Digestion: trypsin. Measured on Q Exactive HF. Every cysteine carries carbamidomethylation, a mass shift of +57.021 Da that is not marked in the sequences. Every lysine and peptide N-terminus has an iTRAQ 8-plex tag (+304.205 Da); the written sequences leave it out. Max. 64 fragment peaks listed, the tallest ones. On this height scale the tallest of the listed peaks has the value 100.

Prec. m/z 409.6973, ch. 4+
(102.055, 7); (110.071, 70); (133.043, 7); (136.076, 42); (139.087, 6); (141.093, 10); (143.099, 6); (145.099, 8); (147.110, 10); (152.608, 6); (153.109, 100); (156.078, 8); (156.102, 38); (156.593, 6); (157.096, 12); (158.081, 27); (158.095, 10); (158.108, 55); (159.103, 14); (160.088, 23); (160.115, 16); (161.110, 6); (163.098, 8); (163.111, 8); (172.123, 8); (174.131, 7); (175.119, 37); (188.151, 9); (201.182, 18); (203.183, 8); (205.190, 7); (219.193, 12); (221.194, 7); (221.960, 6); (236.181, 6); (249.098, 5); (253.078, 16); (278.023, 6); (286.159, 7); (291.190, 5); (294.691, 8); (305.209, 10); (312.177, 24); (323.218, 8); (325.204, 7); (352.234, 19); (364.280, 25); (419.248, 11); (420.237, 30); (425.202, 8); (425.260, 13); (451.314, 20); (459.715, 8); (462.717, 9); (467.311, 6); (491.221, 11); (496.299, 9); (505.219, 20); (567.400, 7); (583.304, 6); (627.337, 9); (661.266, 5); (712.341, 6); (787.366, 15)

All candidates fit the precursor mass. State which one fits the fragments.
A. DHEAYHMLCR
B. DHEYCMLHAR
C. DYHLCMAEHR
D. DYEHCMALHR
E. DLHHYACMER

D, that is, DYEHCMALHR. Matched ions (b and y): 2 for A, 7 for B, 5 for C, 13 for D and 2 for E.

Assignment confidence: 99%
Identified fragments: 110.071 (imm. H); 136.076 (imm. Y); 175.119 (y1); 420.237 (b1); 312.177 (y2); 505.219 (b5++); 787.366 (y6); 425.260 (y3); 305.209 (cleaved tag); 158.095 (y1-NH3); 462.717 (y7++); 496.299 (y4); 627.337 (y5); 425.202 (b4++); 133.043 (imm. C(cam)); 102.055 (imm. E); 712.341 (b3); 583.304 (b2); 156.593 (y2++)